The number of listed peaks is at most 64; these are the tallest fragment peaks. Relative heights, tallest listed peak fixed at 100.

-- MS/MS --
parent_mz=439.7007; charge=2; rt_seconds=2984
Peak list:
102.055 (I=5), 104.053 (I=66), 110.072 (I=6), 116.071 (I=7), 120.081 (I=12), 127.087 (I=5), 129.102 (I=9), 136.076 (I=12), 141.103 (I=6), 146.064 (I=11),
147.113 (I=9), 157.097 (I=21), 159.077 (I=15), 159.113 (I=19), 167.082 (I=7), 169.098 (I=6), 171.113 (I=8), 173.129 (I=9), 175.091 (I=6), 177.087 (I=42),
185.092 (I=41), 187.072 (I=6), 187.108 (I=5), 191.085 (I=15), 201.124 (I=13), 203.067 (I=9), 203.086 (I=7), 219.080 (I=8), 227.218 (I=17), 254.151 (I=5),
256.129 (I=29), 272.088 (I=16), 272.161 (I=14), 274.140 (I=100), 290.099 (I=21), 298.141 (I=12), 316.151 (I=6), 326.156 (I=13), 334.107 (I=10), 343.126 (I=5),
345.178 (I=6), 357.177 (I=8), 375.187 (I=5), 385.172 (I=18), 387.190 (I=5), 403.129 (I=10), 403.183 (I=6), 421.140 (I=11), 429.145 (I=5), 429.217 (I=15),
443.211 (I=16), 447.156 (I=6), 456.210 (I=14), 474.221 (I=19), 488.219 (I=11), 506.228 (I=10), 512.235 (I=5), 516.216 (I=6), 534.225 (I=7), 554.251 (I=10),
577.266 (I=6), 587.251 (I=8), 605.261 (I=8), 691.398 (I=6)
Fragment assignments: {"177.087": "y(2) +SA", "274.140": "y(3) +P", "345.178": "y(4) +A", "219.080": "b(2) +MS", "334.107": "b(3) +D", "421.140": "b(4) +S", "534.225": "b(5) +L", "605.261": "b(6) +A", "159.077": "y(2)-18", "256.129": "y(3)-18", "403.129": "b(4)-18", "516.216": "b(5)-18", "587.251": "b(6)-18", "191.085": "a(2)", "506.228": "a(5)", "577.266": "a(6)", "141.103": "int AP-28", "157.097": "int PS-28", "167.082": "int PS-18", "169.098": "int AP", "173.129": "int SL-28", "185.092": "int PS", "201.124": "int SL", "203.067": "int SD", "254.151": "int SLA-18", "272.088": "int SDS-18", "272.161": "int SLA", "290.099": "int SDS", "298.141": "int DSL-18", "316.151": "int DSL", "387.190": "int DSLA", "403.183": "int SDSL", "104.053": "M immonium"}
Match: MSDSLAPSA (secure, 99%)
Mods: none
Precursor mass error: +1.9 ppm
Backbone bonds with an ion: 6 of 8
Species: Danio rerio
Termini: one end was not made by the enzyme
Order not shown by the fragments: M1-S2, S8-A9

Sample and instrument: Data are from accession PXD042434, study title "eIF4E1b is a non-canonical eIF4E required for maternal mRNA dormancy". Species sampled: Danio rerio. The enzyme used for digestion was trypsin. The spectra were recorded with HCD fragmentation.